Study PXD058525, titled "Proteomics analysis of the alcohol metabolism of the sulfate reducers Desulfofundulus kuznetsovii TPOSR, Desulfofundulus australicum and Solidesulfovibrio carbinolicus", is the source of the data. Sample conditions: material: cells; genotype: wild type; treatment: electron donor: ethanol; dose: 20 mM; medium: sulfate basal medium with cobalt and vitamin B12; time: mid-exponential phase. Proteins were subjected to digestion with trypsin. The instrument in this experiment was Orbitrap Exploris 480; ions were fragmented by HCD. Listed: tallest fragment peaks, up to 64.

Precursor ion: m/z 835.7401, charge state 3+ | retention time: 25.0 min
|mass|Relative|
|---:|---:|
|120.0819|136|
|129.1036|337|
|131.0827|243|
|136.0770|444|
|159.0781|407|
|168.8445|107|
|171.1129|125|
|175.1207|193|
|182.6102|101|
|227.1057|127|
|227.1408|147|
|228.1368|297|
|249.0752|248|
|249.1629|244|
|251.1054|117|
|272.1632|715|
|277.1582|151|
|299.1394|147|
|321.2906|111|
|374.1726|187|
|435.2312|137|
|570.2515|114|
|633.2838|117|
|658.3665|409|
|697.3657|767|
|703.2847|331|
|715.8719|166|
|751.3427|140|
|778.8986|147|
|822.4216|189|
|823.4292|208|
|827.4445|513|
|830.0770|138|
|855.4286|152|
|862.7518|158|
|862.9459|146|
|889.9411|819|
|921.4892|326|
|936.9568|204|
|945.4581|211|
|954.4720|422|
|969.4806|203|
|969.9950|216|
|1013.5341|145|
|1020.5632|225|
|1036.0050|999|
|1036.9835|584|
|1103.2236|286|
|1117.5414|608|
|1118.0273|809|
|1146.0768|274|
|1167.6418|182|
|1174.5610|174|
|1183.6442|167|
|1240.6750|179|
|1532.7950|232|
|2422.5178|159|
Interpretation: SALYYEPLRPGQNKANPEDLDD, fairly high, 90%
Elemental formula: C109H165N29O39; Intensity explained: 37%; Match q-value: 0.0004; Order not shown by the fragments: S1-A2, P7-N16, P17-L20
Fragment ions: 249.0752 y2, 703.2847 y6, 889.9411 y16^2+, 954.4720 y17^2+, 1036.0050 y18^2+, 1117.5414 y19^2+, 159.0781 b2, 272.1632 b3, 435.2312 b4, 945.4581 y17-H2O^2+, 131.0827 a2, 830.0770 parent-NH3^3+, 570.2515 internal PEDLD, 136.0770 imm(Y)